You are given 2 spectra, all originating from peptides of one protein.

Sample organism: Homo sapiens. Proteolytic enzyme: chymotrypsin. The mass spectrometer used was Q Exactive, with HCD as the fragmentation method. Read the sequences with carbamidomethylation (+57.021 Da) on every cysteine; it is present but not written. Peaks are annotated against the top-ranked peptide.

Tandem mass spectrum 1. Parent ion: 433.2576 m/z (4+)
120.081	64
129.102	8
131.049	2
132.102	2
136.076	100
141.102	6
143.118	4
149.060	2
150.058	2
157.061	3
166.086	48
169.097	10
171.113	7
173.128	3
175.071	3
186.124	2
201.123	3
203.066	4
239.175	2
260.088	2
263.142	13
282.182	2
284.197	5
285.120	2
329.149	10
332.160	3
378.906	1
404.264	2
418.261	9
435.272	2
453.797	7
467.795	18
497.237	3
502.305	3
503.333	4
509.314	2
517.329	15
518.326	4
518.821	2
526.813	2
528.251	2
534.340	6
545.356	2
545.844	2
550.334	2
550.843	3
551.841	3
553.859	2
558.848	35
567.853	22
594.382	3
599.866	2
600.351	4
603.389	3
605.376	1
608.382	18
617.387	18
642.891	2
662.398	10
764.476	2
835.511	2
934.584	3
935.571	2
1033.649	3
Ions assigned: 136.076: Imm-Y, 120.081: Imm-F, 166.086: y1, 558.848: b11-H2O²⁺, 567.853: b11²⁺, 467.795: b9²⁺, 617.387: b12²⁺, 608.382: b12-H2O²⁺, 517.329: b10²⁺, 329.149: y2, 169.097: int. PA, 418.261: b8²⁺, 171.113: b2, 141.102: b3-H2O²⁺, 143.118: a2, 173.128: int. VT-CO, 497.237: y4, 332.160: int. PAY, 934.584: b9, 201.123: int. VT, 1033.649: b10, 186.124: int. GK, 764.476: b7, 282.182: b3-NH3, 835.511: b8, 378.906: b11³⁺
What it could be: {"LGKKVTHAVVTVPAYF": 0.90}

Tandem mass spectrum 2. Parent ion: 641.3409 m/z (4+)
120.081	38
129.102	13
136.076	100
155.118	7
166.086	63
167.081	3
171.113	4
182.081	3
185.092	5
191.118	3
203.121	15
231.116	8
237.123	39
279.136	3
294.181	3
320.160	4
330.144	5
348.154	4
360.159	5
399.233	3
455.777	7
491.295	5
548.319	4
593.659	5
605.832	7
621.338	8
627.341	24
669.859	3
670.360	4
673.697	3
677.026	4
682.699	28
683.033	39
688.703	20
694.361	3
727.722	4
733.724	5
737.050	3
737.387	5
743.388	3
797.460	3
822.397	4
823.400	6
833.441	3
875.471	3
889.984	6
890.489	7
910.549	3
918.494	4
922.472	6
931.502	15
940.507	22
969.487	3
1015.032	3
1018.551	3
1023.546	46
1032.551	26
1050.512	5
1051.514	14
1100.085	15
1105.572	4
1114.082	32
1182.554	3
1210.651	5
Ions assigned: 136.076: Imm-Y, 166.086: y1, 1023.546: b19-H2O²⁺, 237.123: y2, 120.081: Imm-F, 1114.082: b20²⁺, 1032.551: b19²⁺, 627.341: b17³⁺, 940.507: b17²⁺, 688.703: b19³⁺, 931.502: b17-H2O²⁺, 890.489: b16²⁺ 13C, 455.777: b8²⁺, 605.832: b11²⁺, 889.984: b16²⁺, 185.092: int. PS, 491.295: b9²⁺, 593.659: b16³⁺, 1210.651: b11, 330.144: int. PSY-H2O, 171.113: int. VA, 1105.572: b20-NH3²⁺, 548.319: b10²⁺, 348.154: int. PSY, 670.360: b12²⁺ 13C, 833.441: b15²⁺, 669.859: b12²⁺, 910.549: b8, 167.081: int. PS-H2O, 399.233: b7²⁺, 797.460: b7
What it could be: {"KNGRVEIIANDQGNRITPSYVAF": 0.99}

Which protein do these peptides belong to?
Endoplasmic reticulum chaperone BiP (HSPA5, P11021).

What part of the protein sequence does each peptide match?
KNGRVEIIANDQGNRITPSYVAF (46-68), LGKKVTHAVVTVPAYF (161-176).

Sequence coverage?
Out of 654 residues, 39; that is 6%.